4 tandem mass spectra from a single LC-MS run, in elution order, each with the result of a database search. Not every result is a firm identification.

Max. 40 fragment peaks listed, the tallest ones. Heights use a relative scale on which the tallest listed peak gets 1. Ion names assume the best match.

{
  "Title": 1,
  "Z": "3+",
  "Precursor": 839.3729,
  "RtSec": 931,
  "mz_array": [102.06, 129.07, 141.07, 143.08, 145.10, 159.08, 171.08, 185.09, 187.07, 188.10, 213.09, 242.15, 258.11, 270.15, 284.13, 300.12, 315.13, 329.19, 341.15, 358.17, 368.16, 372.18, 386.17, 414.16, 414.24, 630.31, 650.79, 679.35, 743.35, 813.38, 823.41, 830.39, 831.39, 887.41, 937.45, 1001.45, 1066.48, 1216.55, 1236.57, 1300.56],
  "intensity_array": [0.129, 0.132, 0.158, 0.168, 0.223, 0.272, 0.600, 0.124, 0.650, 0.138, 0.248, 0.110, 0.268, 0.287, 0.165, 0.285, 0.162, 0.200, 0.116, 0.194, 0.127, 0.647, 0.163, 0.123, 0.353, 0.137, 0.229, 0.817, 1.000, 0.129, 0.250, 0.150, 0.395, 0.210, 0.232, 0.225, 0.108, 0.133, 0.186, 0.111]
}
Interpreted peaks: none made
Proposed peptide: unknown
Neutral mass: 2515.097 Da

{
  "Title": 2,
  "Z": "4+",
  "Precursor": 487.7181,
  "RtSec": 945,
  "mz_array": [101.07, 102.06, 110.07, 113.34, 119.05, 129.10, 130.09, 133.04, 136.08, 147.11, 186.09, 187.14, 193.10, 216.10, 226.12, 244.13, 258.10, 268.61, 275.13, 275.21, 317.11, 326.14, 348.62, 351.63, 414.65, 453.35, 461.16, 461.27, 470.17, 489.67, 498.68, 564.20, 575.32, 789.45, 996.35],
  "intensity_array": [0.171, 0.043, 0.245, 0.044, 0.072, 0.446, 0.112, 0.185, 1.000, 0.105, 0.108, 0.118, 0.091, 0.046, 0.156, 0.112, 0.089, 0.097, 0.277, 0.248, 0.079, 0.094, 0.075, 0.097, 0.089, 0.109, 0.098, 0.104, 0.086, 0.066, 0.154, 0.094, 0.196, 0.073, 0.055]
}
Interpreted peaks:
m/z 101.07: imm Q
m/z 102.06: imm E
m/z 110.07: imm H
m/z 129.10: y1-H2O
m/z 130.09: y1-NH3
m/z 133.04: imm C(cam)
m/z 136.08: imm Y
m/z 147.11: y1
m/z 186.09: int QG
m/z 216.10: int SQ
m/z 244.13: int DK
m/z 275.13: b2
m/z 275.21: y2
m/z 461.16: b7-H2O^2+
m/z 461.27: y4
m/z 470.17: b7^2+
m/z 489.67: b8-H2O^2+
m/z 498.68: b8^2+
m/z 564.20: b4
m/z 575.32: y5
m/z 789.45: y7
m/z 996.35: b8
Proposed peptide: HHC[Carbamidomethyl]EC[Carbamidomethyl]SQGYTLNADKK (99%)
PTMs: carbamidomethylation on C3 and carbamidomethylation on C5; Neutral mass: 1946.843 Da

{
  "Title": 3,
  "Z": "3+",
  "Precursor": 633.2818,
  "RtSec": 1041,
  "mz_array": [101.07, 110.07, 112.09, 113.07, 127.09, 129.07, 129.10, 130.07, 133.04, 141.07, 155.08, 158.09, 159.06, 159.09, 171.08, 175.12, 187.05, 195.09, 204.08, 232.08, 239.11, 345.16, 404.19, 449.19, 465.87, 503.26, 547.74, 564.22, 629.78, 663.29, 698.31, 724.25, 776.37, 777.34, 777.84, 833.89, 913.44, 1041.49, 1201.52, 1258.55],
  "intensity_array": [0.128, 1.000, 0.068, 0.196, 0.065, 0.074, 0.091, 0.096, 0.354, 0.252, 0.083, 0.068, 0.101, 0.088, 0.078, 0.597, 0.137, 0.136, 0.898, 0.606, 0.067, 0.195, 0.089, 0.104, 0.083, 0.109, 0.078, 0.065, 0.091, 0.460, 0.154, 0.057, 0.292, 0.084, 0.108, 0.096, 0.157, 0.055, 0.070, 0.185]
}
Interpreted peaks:
m/z 101.07: imm Q
m/z 110.07: imm H
m/z 112.09: imm R-NH3
m/z 133.04: a1
m/z 158.09: y1-NH3
m/z 175.12: y1
m/z 195.09: int HG
m/z 204.08: a2
m/z 232.08: b2
m/z 239.11: int TH
m/z 345.16: b3
m/z 404.19: y3
m/z 503.26: y4
m/z 629.78: y10^2+
m/z 663.29: y5
m/z 698.31: y11^2+
m/z 776.37: y6
m/z 777.34: y13^2+
m/z 777.84: y13^2+ isotope
m/z 833.89: y14^2+
m/z 913.44: y7
m/z 1041.49: y8
m/z 1201.52: y9
m/z 1258.55: y10
Proposed peptide: C[Carbamidomethyl]ALGTHGC[Carbamidomethyl]QHIC[Carbamidomethyl]VNDR (99%)
PTMs: carbamidomethylation on C1, carbamidomethylation on C8 and carbamidomethylation on C12; Neutral mass: 1896.824 Da

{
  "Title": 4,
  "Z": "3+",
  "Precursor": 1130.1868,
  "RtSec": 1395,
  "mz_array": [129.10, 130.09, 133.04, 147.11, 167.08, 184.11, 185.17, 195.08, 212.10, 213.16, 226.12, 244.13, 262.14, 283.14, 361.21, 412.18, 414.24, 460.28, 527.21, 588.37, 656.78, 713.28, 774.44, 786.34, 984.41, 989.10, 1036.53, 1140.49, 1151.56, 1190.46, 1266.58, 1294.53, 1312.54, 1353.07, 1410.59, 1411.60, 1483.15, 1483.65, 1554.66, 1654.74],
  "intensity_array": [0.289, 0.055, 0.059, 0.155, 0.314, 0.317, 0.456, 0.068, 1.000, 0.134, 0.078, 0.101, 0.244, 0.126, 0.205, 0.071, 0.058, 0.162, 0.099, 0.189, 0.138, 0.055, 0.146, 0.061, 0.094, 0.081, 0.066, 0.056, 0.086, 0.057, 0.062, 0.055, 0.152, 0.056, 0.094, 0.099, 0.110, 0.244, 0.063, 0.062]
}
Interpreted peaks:
m/z 129.10: y1-H2O
m/z 130.09: y1-NH3
m/z 133.04: imm C(cam)
m/z 147.11: y1
m/z 185.17: a2
m/z 213.16: b2
m/z 244.13: y2-H2O
m/z 262.14: y2
m/z 283.14: int PGQ
m/z 361.21: y3
m/z 412.18: int PGQE
m/z 414.24: int ADKV
m/z 460.28: y4
m/z 527.21: int PGQED
m/z 588.37: y5
m/z 774.44: y7
m/z 1036.53: y9
m/z 1151.56: y10
m/z 1266.58: y11
m/z 1483.15: y27^2+
m/z 1483.65: y27^2+ isotope
Proposed peptide: LVPNPGQEDADRDGVGDVC[Carbamidomethyl]QDDFDADKVVDK (90%)
PTMs: carbamidomethylation on C19; Neutral mass: 3387.539 Da

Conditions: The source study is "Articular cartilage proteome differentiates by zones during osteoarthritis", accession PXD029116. organism=Homo sapiens. Experimental condition: material: articular cartilage; extract: deep zone. The peptides come from proteins digested with trypsin. MS instrument: Q Exactive.